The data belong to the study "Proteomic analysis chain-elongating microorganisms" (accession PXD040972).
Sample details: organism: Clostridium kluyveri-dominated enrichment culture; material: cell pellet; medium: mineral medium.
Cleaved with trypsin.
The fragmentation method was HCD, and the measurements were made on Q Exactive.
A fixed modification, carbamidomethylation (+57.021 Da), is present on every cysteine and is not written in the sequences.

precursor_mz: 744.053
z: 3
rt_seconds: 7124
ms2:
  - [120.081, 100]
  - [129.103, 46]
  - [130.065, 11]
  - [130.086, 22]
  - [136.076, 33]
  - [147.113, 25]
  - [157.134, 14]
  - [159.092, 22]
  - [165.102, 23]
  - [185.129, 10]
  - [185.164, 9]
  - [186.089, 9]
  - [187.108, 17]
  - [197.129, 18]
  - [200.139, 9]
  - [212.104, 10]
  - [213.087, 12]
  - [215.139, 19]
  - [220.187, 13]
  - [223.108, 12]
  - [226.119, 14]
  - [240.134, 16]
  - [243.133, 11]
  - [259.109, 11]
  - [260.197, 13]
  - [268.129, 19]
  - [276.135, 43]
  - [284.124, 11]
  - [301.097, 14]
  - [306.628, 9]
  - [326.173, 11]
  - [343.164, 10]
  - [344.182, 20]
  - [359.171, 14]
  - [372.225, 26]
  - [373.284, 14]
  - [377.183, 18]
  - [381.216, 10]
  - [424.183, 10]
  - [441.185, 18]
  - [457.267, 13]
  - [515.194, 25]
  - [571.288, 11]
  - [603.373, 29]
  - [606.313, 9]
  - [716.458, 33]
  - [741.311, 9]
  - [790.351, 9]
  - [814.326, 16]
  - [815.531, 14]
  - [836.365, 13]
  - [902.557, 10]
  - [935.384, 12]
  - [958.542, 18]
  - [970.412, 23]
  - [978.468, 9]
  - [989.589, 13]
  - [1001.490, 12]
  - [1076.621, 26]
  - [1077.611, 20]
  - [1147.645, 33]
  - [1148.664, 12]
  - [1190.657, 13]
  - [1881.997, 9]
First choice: FQTFGCASAIASSSVLTELLK
Certainty: 0.99
Alternatives: none
PTMs: only the fixed ones
Share of listed intensity explained: 45%
Bonds covered: 13 of 20
Precursor neutral mass: 2229.137 Da
Interpreted peaks: 120.081 imm F; 129.103 y(1)-H2O; 130.086 y(1)-NH3; 147.113 y(1); 259.109 b(2)-NH3; 260.197 y(2); 276.135 b(2); 326.173 LTE-H2O internal; 344.182 LTE internal; 359.171 b(3)-H2O; 373.284 y(3); 377.183 b(3); 457.267 LTEL internal; 603.373 y(5); 716.458 y(6); 741.311 b(6); 815.531 y(7); 902.557 y(8); 970.412 b(9); 989.589 y(9); 1076.621 y(10)